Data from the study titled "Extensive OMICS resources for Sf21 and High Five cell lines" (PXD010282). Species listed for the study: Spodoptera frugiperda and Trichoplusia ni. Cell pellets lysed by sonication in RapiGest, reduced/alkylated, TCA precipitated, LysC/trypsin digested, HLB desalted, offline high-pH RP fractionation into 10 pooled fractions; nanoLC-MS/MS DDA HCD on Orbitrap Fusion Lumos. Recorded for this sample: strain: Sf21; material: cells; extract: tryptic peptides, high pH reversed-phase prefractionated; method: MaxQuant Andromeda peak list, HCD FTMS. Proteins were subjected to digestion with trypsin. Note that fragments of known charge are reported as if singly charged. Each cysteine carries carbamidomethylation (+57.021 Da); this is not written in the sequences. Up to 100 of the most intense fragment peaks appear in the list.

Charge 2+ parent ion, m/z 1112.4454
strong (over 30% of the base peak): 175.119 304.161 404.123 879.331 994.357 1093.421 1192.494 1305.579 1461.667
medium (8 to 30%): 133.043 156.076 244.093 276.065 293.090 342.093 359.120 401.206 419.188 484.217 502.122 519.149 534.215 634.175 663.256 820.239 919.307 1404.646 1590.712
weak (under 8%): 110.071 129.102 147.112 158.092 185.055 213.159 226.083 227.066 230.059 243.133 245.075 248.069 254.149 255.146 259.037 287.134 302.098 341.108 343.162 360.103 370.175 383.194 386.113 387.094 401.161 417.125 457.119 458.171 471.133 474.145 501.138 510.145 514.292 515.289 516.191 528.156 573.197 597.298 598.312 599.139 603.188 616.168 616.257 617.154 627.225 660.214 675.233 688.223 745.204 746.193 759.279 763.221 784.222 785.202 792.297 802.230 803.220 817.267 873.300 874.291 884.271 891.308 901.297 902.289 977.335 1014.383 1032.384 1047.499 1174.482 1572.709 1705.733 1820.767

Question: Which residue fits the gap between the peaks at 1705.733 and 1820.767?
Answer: It works out to 115.034, which fits aspartate (D) (residue mass 115.027).

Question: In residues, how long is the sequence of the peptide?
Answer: The peptide is 19 residues long.

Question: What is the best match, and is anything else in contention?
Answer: CDQDDEGVIVVDSEEDDER
P(correct): 99%

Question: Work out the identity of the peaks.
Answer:
y1+: 175.12
y2+: 304.16
y3+: 419.19
y4+: 534.22
y5+: 663.26
y6+: 792.30
y7+: 879.33
y8+: 994.36
y9+: 1093.42
y10+: 1192.49
y11+: 1305.58
y12+: 1404.65
y13+: 1461.67
y14+: 1590.71
y15+: 1705.73
y16+: 1820.77
b2+: 276.07
b3+: 404.12
b4+: 519.15
b5+: 634.18
b6+: 763.22
b7+: 820.24
b8+: 919.31
b9+: 1032.38
y1-NH3+: 158.09
y2-NH3+: 287.13
y8-NH3+: 977.34
y10-H2O+: 1174.48
y14-H2O+: 1572.71
b3-H2O+: 386.11
b3-NH3+: 387.09
b4-H2O+: 501.14
b4-NH3+: 502.12
b5-H2O+: 616.17
b5-NH3+: 617.15
b6-H2O+: 745.20
b6-NH3+: 746.19
b7-H2O+: 802.23
b7-NH3+: 803.22
b8-H2O+: 901.30
b8-NH3+: 902.29
b9-H2O+: 1014.38
a1+: 133.04
a2+: 248.07
a8+: 891.31
VI internal: 213.16
DE-H2O internal: 227.07
DQ internal: 244.09
DE internal: 245.08
DEG internal: 302.10
DDE-H2O internal: 342.09
DQD internal: 359.12
DDE internal: 360.10
DDEG internal: 417.13
DQDD internal: 474.15